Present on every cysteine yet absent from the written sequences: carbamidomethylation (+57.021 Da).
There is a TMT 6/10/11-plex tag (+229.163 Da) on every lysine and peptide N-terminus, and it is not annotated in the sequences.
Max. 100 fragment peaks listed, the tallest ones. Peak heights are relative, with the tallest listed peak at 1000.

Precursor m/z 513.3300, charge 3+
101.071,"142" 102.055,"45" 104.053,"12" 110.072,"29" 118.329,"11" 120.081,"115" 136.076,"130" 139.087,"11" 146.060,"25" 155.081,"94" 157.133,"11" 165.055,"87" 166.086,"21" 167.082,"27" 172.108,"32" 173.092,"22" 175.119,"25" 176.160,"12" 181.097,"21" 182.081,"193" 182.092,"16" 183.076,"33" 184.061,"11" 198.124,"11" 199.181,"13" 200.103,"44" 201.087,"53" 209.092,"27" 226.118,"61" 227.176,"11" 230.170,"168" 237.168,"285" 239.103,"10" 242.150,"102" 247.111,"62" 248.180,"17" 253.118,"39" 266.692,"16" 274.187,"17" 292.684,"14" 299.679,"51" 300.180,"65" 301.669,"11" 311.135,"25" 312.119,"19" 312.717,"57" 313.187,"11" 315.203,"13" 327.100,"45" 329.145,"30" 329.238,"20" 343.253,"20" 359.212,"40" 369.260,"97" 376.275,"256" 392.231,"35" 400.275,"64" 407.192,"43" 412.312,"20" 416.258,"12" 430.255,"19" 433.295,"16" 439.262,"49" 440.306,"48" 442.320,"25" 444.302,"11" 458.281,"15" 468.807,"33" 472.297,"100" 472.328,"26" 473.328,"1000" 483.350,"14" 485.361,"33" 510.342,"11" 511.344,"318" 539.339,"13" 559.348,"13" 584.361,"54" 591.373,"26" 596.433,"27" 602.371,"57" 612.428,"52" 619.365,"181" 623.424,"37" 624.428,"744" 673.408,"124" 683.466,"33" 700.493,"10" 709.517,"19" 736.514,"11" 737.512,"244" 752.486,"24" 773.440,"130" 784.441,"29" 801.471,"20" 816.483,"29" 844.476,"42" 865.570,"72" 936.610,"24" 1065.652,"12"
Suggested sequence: PIALIQAEPK
Conf.: near certain
Runners-up: nothing close
Precursor error: +2.4 ppm; Intensity explained: 61%; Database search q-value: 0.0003; Source protein: Restriction endonuclease subunit R (E8L03_10900, A0ABX6NGR6); Taxon: Oceanidesulfovibrio marinus; Observed mass: 1536.968 Da
Interpreted peaks: 101.071 Imm-Q, 102.055 Imm-E, 172.108 internal QA-CO, 173.092 internal AE-CO, 183.076 internal AE-H2O, 199.181 internal LI-CO, 200.103 internal QA, 201.087 internal AE, 227.176 internal LI, 230.170 whole tag, 237.168 y2 2+, 242.150 internal IQ, 292.684 y3-H2O 2+, 311.135 internal QAE-H2O, 313.187 internal IQA, 329.145 internal QAE, 376.275 y1, 392.231 y5-H2O 2+, 412.312 a2, 440.306 b2, 473.328 y2, 483.350 a3, 511.344 b3, 584.361 y3-H2O, 596.433 a4, 602.371 y3, 624.428 b4, 673.408 y4, 709.517 a5, 737.512 b5, 784.441 y5-NH3, 801.471 y5, 865.570 b6, 936.610 b7, 1065.652 b8

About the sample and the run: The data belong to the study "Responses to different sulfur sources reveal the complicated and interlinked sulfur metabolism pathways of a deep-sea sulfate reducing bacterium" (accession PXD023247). The sample was obtained from Oceanidesulfovibrio marinus. The sample: run type: fraction series; strain: CS1; material: cells. The sample was digested using trypsin. Instrument = Q Exactive Plus; fragmentation = HCD.